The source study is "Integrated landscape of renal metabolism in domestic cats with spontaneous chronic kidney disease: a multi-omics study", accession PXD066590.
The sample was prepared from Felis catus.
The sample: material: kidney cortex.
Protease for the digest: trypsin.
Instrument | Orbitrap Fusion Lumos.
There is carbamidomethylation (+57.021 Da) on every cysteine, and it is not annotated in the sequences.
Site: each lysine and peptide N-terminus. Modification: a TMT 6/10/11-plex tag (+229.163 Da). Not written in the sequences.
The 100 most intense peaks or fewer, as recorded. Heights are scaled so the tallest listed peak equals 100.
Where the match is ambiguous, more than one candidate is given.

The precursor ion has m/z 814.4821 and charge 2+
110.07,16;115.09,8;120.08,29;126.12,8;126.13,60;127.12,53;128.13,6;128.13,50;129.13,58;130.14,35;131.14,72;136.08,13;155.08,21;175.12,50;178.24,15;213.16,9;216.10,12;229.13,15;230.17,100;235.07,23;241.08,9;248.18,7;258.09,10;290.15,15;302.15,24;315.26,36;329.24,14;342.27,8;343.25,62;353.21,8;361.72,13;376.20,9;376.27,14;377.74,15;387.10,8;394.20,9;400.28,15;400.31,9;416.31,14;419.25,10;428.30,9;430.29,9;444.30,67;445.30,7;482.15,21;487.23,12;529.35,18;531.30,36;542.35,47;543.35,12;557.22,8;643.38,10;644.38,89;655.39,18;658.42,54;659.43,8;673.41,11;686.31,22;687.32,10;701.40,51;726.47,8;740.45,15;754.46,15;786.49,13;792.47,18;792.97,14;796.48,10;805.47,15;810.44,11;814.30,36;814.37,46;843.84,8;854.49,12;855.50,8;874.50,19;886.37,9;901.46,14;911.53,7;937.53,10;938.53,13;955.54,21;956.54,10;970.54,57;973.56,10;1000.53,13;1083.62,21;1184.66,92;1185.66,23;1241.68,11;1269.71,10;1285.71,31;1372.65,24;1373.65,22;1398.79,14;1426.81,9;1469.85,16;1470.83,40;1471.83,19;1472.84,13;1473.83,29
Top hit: LTPNVTDIVSIAR (high)
PTMs: only the fixed ones
Chemical formula: C69[13C]4H127N18[15N]O22
Calculated monoisotopic mass: 1626.9508 Da
Mass error: -0.7 ppm
Explained intensity: 47%
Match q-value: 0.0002
Protein match: Dihydropyrimidine dehydrogenase [NADP(+)] (DPYD, A0ABI7YEE6)
Position in protein: 710-722
Organism: Felis catus
Neutral mass: 1626.950 Da
Order taken from the database: P3-N4, T6-D7, V9-S10, I11-A12
Peak identities: tag reporter at 126.12; tag reporter at 126.13; tag reporter at 127.12; tag reporter at 128.13; tag reporter at 128.13; tag reporter at 129.13; tag reporter at 130.14; tag reporter at 131.14; y1 at 175.12; y2-NH3 at 229.13; intact tag at 230.17; a1 at 315.26; b1 at 343.25; a2 at 416.31; b2 at 444.30; b2+i at 445.30; b4 at 655.39; y6 at 658.42; y6+i at 659.43; a5 at 726.47; b5 at 754.46; p-H2O²⁺ at 805.47; y8 at 874.50; b7 at 970.54; y9 at 973.56; b8 at 1083.62; y11 at 1184.66; y11+i at 1185.66; b10 at 1269.71; y12 at 1285.71
Further peaks fit a co-eluting peptide: VVNPTNTIPGFLNSAPSPDDR, charge 3, m/z 814.09; its peaks: y2 at 290.15; b2 at 428.30; b3 at 542.35; y6 at 686.31; b5 at 740.45; b6 at 854.49; b7 at 955.54; y13 at 1372.65